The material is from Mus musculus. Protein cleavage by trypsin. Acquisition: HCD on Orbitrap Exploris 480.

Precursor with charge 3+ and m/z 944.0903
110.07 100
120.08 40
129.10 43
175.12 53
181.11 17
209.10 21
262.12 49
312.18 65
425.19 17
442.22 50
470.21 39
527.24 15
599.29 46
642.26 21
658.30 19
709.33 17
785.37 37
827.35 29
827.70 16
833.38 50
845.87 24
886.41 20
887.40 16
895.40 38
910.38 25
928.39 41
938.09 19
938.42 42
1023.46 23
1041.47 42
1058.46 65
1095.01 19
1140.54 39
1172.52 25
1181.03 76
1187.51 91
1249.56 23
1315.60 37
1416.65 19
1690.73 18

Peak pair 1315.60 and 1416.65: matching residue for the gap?
The step is 101.05; threonine (T) has residue mass 101.05 and matches it.

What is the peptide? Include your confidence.
FNAHGDANTIVC[Carbamidomethyl]NTKEDGTWGTEHR (high)

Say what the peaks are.
imm H	110.07
imm F	120.08
y1	175.12
internal-AH-CO	181.11
internal-AH	209.10
b2	262.12
y2	312.18
a4	442.22
b4	470.21
b5	527.24
y5	599.29
b6	642.26
y11^2	658.30
y6	785.37
y22^3	833.38
y14^2	845.87
y7	886.41
y15^2	895.40
b9-H2O	910.38
b9	928.39
precursor-H2O^3	938.09
precursor-NH3^3	938.42
b10	1041.47
y9	1058.46
y19^2	1095.01
b11	1140.54
y21-NH3^2	1172.52
y21^2	1181.03
y10	1187.51
y22^2	1249.56
y11	1315.60
y12	1416.65
y14	1690.73